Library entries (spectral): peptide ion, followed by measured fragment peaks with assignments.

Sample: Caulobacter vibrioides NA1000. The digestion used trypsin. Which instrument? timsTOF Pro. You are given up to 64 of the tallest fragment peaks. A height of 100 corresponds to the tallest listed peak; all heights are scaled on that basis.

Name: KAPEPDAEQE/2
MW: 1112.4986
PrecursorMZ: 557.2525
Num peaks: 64
243.132 11
259.092 15 y2-NH3
260.090 10
276.119 8 y2
305.658 8
306.173 7
314.182 16
314.681 20
349.134 8
385.215 11
386.183 10
387.195 13
395.149 12
397.062 8
398.243 10
406.202 9
413.164 20 internal EPDA
425.044 7
426.230 26 b4
428.216 11
441.154 7
443.109 7
448.207 8
454.245 7
458.236 8
459.759 7
466.711 9
489.717 7
499.203 10
507.723 8
508.230 8
508.750 48
509.215 7
509.734 10
518.231 9
522.247 7
525.756 7
536.177 8
536.221 8
536.720 8
541.127 9
549.725 9
559.237 13
567.280 7
590.263 24
594.292 8
612.301 18
638.317 55 b6
639.259 12 internal PEPDAE
639.307 18
646.347 11
653.244 20
671.239 11 y6-NH3
688.275 56 y6
696.333 8
709.349 100 b7
710.371 12
750.312 7
821.382 8
838.389 64 b8
838.433 24
914.375 11 y8
966.453 12 b9
967.452 18
Reliability: 0.99

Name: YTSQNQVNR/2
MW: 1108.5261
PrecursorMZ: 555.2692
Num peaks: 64
217.081 10
265.116 14 b2
272.155 11
289.157 9 y2
312.126 14
313.126 9
334.136 17 b3-H2O
369.178 11
371.180 9 y6-NH3^2
380.200 11
388.227 46 y3
391.676 9
393.693 11
397.691 8
414.710 14 y7-NH3^2
423.209 21 y7^2
427.748 17
431.157 9
435.760 9
441.188 8
452.185 15
462.258 12
464.735 23 y8-H2O^2
470.232 23 internal QNQV
472.208 9
473.751 11
481.252 8
485.242 11
496.722 11
498.131 8
499.256 8 y4-NH3
500.743 13
503.734 14
506.774 10
515.739 8
516.279 8 y4
521.224 8
546.271 15 precursor-H2O^2
557.259 20
559.256 9
582.298 11
594.242 10 b5
596.236 10
613.307 9 y5-NH3
630.330 71 y5
638.226 12
645.234 9
652.207 8
666.311 10
705.279 14 b6-NH3
712.374 8
731.319 12
758.380 10 y6
759.379 20
803.364 8 b7-H2O
812.392 8
826.336 16
828.395 40 y7-NH3
845.413 76
845.425 74 y7
910.451 60
946.466 36 y8
957.443 23
1108.532 100
Reliability: 0.99